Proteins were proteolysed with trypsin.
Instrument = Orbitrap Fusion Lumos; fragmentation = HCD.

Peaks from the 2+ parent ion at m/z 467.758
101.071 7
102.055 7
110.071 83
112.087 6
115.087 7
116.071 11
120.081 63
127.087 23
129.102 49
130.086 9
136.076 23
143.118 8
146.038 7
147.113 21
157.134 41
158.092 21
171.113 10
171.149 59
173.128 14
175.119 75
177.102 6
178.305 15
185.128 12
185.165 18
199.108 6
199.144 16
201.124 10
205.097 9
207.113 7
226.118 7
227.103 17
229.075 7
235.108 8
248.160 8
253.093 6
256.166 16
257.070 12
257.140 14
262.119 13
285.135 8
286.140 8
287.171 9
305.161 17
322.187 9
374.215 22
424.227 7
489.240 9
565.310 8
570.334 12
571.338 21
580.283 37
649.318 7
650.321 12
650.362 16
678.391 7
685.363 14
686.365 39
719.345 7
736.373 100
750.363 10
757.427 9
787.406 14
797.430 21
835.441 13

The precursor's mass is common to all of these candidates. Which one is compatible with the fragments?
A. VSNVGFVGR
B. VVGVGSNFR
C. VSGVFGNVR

B fits best.

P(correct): 99%
Fragment annotation: y7 (736.37); y1 (175.12); imm(F) (120.08); a2 (171.15); y5 (580.28); y1-NH3 (158.09); y2-NH3 (305.16); b3 (256.17); b2 (199.14); y8 (835.44); y2 (322.19); y7-NH3 (719.35); imm(R-NH3) (112.09)